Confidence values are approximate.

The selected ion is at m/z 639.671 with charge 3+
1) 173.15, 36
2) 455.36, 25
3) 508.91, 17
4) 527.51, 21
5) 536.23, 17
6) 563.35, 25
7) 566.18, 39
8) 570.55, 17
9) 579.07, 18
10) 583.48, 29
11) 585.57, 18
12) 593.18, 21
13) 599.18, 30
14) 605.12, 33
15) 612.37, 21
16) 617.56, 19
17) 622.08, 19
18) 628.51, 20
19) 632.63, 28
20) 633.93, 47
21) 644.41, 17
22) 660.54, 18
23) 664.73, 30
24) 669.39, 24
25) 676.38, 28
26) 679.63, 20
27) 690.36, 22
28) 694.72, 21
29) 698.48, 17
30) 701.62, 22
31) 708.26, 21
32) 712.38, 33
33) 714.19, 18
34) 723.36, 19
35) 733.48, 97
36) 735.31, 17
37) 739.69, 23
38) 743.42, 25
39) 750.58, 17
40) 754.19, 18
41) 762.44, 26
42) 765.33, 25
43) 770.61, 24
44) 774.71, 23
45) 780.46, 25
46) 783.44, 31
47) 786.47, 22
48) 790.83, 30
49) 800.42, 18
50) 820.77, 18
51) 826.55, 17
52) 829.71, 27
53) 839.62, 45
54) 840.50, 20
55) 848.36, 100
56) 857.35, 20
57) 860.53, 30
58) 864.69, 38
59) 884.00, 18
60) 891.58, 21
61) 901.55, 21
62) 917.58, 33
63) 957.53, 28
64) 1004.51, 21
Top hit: ARQVKESNSALGIDC(cam)LR (99%)
PTMs: carbamidomethylation on C15; Formula: C78H137N27O27S; Theoretical neutral mass: 1915.9898 Da; Bonds covered: 8 of 16; Source protein: T-complex protein 1 subunit epsilon (CCT5, A0A6J0V848); Residues: 479-495; Protein's organism: Pogona vitticeps; Precursor neutral mass: 1915.991 Da; Order taken from the database: A1-V4, S7-N8, A10-L11, D14-R17
Peak identities: 455.36 b4, 527.51 b10-H2O++, 563.35 y4, 583.48 b5, 593.18 b11++, 633.93 precursor-H2O+++, 676.38 y5, 712.38 b6, 733.48 y6, 917.58 y8, 1004.51 y9

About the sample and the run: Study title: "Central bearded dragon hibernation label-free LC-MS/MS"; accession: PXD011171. Derived from Pogona vitticeps. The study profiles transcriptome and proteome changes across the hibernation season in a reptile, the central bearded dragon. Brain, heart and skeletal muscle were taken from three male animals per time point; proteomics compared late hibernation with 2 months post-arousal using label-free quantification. Protease used: trypsin. Acquisition was done on Orbitrap Fusion Lumos. Low-resolution MS/MS; allow 0.5 m/z on fragment masses.